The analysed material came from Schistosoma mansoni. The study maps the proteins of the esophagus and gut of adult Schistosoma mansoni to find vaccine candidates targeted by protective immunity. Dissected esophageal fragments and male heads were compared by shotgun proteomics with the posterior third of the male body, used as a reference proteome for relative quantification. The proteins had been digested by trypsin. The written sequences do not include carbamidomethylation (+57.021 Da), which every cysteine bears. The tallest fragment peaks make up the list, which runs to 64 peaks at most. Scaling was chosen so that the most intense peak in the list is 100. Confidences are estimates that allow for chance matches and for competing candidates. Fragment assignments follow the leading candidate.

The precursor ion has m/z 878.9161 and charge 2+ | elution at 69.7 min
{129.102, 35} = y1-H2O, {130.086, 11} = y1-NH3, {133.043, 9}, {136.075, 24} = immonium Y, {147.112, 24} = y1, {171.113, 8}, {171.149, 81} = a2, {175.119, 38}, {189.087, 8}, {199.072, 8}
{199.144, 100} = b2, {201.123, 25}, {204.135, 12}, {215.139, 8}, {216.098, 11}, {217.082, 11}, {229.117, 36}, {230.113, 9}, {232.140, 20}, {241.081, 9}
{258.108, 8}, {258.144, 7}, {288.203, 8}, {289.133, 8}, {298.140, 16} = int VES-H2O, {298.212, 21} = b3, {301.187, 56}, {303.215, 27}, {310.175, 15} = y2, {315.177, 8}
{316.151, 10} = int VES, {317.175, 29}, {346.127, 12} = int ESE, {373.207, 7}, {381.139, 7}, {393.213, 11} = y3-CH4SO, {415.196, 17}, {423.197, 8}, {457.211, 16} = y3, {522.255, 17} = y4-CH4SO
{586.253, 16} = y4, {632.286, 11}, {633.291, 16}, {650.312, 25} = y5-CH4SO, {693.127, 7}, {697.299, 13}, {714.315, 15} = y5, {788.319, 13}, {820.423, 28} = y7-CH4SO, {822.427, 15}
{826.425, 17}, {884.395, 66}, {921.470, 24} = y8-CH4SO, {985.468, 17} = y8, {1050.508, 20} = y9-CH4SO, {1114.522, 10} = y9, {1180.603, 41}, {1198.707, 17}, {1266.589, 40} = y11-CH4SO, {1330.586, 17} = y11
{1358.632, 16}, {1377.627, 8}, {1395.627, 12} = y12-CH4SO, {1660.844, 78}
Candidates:
1. VVVESEETGIQEM(ox)YK - 99%
PTMs: oxidation on M13 | Formula: C75H121N17O29S | Calculated monoisotopic mass: 1755.8237 Da | Error: -3.4 ppm | Share of listed intensity explained: 46% | Backbone bonds with an ion: 10 of 14 | Source protein: Glycine amidinotransferase (A0A3Q0KNU0) | Organism: Schistosoma mansoni